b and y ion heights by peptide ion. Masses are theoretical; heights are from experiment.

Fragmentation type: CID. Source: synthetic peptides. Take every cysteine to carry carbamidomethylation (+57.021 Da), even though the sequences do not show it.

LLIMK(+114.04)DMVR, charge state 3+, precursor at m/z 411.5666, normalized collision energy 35
175.119 10 y1
227.175 160 b2
260.631 10 y4^2
274.187 50 y2
340.259 50 b3
357.223 30 b5^2
381.700 90 y5^2
405.228 70 y3
447.220 190 y6^2
471.300 30 b4
480.256 20 b7^2
503.762 999 y7^2
520.255 70 y4
560.304 150 y8^2
762.393 20 y5

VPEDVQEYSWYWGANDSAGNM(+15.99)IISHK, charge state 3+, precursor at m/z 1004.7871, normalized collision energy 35
371.204 82 y3
372.707 35 y6^2
429.729 47 y7^2
441.198 117 b4
458.239 47 y8^2
484.288 59 y4
493.758 35 y9^2
537.274 94 y10^2
540.266 71 b5
594.788 12 y11^2
597.372 82 y5
651.809 59 y12^2
668.325 129 b6
687.328 59 y13^2
715.838 129 y14^2
744.407 94 y6
797.368 153 b7
808.878 82 y15^2
858.450 141 y7
890.410 259 y16^2
915.472 317 y8
960.431 282 b8
983.449 999 y17^2
986.509 682 y9
1026.965 247 y18^2
1047.463 35 b9
1073.541 223 y10
1108.497 458 y19^2
1173.018 270 y20^2
1188.568 129 y11
1233.542 141 b10
1237.047 212 y21^2
1286.582 235 y22^2
1302.611 94 y12
1344.095 176 y23^2
1373.648 71 y13
1396.606 153 b11
1408.616 411 y24^2
1430.669 153 y14
1433.624 117 b25^2
1457.143 82 y25^2
1582.685 106 b12
1616.749 47 y15
1639.706 35 b13
1779.812 24 y16
1824.786 12 b15
1939.813 47 b16

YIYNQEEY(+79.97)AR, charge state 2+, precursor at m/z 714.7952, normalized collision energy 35
246.156 30 y2
277.155 170 b2
438.168 20 y6^2
440.218 100 b3
489.186 160 y3
495.190 20 y7^2
554.261 60 b4
576.721 999 y8^2
618.228 220 y4
633.264 60 y9^2
682.320 140 b5
747.271 150 y5
811.362 60 b6
875.329 30 y6
940.405 40 b7
989.372 529 y7
1152.436 679 y8
1183.434 30 b8
1254.471 40 b9

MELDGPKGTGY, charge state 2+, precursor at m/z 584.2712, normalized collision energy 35
182.081 60 y1
239.103 140 y2
261.090 629 b2
340.150 30 y3
374.174 210 b3
397.172 40 y4
454.230 90 y9^2
489.201 310 b4
493.734 50 b10^2
518.751 40 y10^2
525.267 10 y5
546.223 70 b5
622.320 230 y6
679.341 629 y7
771.371 70 b7
794.368 649 y8
828.392 40 b8
907.452 999 y9
929.440 260 b9
986.461 170 b10
1036.495 100 y10

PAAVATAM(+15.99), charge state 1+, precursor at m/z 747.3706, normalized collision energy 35
237.090 43 y2
240.134 128 b3
338.138 43 y3
339.203 143 b4
409.175 171 y4
410.240 457 b5
508.244 157 y5
511.287 342 b6
579.281 114 y6
582.325 999 b7
650.318 29 y7

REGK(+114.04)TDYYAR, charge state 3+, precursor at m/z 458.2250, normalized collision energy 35
175.119 70 y1
205.113 10 y3^2
246.156 310 y2
286.151 230 b2
293.159 250 b4^2
343.172 250 b3
343.683 370 b5^2
394.682 210 y6^2
401.196 799 b6^2
409.219 809 y3
482.728 300 b7^2
515.751 60 y7^2
544.262 120 y8^2
564.259 220 b8^2
572.283 999 y4
585.310 280 b4
599.778 70 b9^2
686.358 50 b5
687.310 420 y5
788.357 130 y6
801.385 60 b6
964.448 10 b7